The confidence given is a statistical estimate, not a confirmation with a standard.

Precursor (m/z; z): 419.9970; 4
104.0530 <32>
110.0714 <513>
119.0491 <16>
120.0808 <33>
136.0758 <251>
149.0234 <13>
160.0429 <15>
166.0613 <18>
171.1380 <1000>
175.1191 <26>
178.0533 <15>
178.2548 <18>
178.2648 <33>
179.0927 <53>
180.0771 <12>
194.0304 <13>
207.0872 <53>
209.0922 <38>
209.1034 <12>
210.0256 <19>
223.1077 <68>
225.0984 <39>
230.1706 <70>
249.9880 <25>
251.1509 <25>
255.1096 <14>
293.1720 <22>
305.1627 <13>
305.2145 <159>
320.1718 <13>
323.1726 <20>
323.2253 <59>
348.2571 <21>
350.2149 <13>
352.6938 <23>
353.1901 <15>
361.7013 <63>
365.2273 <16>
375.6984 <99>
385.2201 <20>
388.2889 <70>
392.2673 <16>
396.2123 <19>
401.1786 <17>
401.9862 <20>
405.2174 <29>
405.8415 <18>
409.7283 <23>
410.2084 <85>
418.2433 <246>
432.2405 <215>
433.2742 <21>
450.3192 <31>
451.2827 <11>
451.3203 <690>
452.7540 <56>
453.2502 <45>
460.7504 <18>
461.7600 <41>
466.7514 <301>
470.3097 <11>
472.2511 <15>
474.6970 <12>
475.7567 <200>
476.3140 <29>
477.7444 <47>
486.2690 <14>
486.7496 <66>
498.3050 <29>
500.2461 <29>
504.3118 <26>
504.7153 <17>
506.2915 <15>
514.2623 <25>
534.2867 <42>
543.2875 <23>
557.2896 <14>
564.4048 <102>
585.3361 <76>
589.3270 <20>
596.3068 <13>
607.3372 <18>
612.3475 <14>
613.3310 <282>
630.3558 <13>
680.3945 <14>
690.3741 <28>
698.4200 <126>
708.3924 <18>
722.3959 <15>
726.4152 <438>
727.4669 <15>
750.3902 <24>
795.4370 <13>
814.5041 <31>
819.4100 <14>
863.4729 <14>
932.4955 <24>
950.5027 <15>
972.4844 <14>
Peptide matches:
* IDREVLHSYLK(+304.21): confident, 99%
Mods: a TMTpro tag on K11; Formula: C70[13C]7H126N18[15N]2O21; Explained intensity: 54%; Bonds covered: 8 of 10; Precursor neutral mass: 1675.959 Da; Order not fixed by the main ion series: I1-R3
Peaks accounted for:
451.3203 → y1
564.4048 → y2
727.4669 → y3
814.5041 → y4
385.2201 → b3
514.2623 → b4
613.3310 → b5
726.4152 → b6
863.4729 → b7
432.2405 → b7++
950.5027 → b8
475.7567 → b8++
557.2896 → b9++
596.3068 → b5-NH3
932.4955 → b8-H2O
466.7514 → b8-H2O++
486.2690 → a4
585.3361 → a5
698.4200 → a6
207.0872 → int HS-H2O
225.0984 → int HS
251.1509 → int LH
401.1786 → int DRE
498.3050 → int REVL
500.2461 → int DREV
110.0714 → H immonium
136.0758 → Y immonium
305.2145 → cleaved tag

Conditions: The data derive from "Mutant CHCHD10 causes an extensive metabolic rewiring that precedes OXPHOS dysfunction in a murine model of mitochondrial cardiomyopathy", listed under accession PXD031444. The sample was taken from Mus musculus. The sample: material: heart. The digest was prepared with trypsin. For these measurements the instrument was Orbitrap Fusion Lumos and fragmentation was done by HCD.